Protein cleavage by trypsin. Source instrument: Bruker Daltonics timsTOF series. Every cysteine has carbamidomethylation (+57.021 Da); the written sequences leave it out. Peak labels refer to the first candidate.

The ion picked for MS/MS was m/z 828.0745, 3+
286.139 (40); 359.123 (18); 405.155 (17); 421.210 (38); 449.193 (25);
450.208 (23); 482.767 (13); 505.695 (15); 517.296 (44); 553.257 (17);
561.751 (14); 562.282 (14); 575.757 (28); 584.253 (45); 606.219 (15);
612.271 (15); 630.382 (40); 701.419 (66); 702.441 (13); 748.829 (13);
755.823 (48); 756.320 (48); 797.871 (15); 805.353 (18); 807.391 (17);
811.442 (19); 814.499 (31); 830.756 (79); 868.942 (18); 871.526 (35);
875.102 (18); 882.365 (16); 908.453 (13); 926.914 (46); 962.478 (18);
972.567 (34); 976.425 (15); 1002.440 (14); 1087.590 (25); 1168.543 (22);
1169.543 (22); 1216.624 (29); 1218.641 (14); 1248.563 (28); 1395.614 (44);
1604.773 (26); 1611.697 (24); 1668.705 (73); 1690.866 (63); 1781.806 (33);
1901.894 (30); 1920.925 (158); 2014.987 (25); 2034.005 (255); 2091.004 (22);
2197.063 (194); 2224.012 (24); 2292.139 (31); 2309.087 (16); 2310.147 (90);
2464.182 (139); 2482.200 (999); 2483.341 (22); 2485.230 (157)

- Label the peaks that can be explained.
  517.30: y5+, 630.38: y6+, 701.42: y7+, 814.50: y8+, 871.53: y9+, 972.57: y10+, 1087.59: y11+, 1216.62: y12+, 1690.87: y16+, 1920.93: y18+, 2034.01: y19+, 2197.06: y20+, 2310.15: y21+, 286.14: b3+, 562.28: b5+, 584.25: b10++, 1395.61: b12+, 755.82: b13++, 1611.70: b14+, 1668.71: b15+, 1781.81: b16+, 926.91: b17++, 1168.54: b22++, 2292.14: y21-H2O+, 1248.56: b11-H2O+, 2482.20: p+, 756.32: b13++ isotope

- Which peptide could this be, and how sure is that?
  GDLYIDDHHTVEDTGLALGEALK
How sure: confident, 99%